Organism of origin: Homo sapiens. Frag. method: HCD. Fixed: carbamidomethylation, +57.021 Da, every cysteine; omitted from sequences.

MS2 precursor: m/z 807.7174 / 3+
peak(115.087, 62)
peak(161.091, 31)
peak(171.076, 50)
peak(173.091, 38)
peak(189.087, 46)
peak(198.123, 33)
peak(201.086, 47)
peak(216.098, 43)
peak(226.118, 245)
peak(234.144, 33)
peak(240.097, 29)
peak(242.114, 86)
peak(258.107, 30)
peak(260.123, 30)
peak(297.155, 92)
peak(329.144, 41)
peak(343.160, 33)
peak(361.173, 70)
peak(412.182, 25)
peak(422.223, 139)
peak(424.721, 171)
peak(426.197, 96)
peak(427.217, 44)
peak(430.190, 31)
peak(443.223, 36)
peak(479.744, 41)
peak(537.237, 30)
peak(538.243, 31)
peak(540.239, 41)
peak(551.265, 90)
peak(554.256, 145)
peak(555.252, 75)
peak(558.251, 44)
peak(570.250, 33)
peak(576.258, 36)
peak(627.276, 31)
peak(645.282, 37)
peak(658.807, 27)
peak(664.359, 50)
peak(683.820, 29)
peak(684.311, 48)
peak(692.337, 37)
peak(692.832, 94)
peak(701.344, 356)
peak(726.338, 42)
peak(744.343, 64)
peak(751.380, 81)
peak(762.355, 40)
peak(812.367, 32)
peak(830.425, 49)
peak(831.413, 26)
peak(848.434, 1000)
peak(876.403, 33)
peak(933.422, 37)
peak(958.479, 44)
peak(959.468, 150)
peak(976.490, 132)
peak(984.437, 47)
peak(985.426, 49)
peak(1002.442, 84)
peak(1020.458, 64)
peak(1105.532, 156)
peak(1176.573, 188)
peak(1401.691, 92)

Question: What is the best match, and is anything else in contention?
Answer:
1. TSATSQSVNGSPQAEQPSLESTSK	99%

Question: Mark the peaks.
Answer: {"y8": 848.434, "y13^2": 701.344, "PQ internal": 226.118, "y11": 1176.573, "y8^2": 424.721, "y10": 1105.532, "y9-NH3": 959.468, "PQAEQ internal": 554.256, "y4": 422.223, "y9": 976.490, "PQAE internal": 426.197, "y13-NH3^2": 692.832, "y13": 1401.691, "PQA internal": 297.155, "y5": 551.265, "b3-H2O": 242.114, "b11-H2O": 1002.442, "y7": 751.380, "b4": 361.173, "b8-H2O": 744.343, "b11": 1020.458, "b2-H2O": 171.076, "y8-H2O": 830.425, "AE internal": 201.086, "b2": 189.087, "y9-H2O": 958.479, "b6-H2O": 558.251, "PSLE internal": 427.217, "SQ internal": 216.098, "QAE internal": 329.144, "y9-H2O^2": 479.744, "b8": 762.355, "AT internal": 173.091, "b7-H2O": 645.282, "y13-H2O^2": 692.337, "b10": 933.422, "b6": 576.258, "PQ-CO internal": 198.123, "b4-H2O": 343.160, "b9": 876.403, "y2": 234.144, "a2": 161.091, "b5-H2O": 430.190, "b3": 260.123, "EQ internal": 258.107, "EQ-H2O internal": 240.097, "y8-NH3": 831.413}

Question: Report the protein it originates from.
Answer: Zinc finger C3HC-type protein 1 (ZC3HC1, Q86WB0), residues 52 to 75.

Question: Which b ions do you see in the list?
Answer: b2, b3, b4, b6, b8, b9, b10 and b11.